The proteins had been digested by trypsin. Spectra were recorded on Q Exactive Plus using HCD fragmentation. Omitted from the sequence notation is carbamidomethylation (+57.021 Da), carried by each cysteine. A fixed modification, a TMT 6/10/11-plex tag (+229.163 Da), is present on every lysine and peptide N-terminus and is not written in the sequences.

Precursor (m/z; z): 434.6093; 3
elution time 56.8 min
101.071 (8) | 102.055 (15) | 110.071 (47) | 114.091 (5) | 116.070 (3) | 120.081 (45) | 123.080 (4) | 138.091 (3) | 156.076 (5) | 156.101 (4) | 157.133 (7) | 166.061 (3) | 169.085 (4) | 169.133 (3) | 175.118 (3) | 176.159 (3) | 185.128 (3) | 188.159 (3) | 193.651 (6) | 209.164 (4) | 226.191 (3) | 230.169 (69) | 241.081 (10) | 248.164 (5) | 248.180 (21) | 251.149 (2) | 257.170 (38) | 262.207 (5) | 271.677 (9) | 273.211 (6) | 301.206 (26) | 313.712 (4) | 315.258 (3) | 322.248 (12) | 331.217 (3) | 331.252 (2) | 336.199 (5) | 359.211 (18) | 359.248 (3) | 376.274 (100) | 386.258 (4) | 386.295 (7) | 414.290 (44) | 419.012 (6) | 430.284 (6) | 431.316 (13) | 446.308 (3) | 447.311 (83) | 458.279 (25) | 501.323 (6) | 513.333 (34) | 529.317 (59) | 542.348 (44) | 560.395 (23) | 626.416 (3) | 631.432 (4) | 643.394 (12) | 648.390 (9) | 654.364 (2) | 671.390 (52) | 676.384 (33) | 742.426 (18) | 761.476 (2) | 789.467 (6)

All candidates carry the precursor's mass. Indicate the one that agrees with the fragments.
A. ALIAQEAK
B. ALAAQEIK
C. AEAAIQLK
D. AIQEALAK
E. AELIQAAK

D
Matching b and y ions: 4 for A, 3 for B, 2 for C, 9 for D and 3 for E.

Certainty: 0.99
Annotated peaks:
| m/z | ion |
|---|---|
| 101.071 | imm Q |
| 102.055 | imm E |
| 157.133 | int AL-CO |
| 185.128 | int AL |
| 230.169 | intact tag |
| 273.211 | a1 |
| 301.206 | b1 |
| 359.248 | y1-NH3 |
| 376.274 | y1 |
| 386.295 | a2 |
| 414.290 | b2 |
| 430.284 | y2-NH3 |
| 447.311 | y2 |
| 542.348 | b3 |
| 560.395 | y3 |
| 631.432 | y4 |
| 643.394 | a4 |
| 654.364 | b4-NH3 |
| 671.390 | b4 |
| 742.426 | b5 |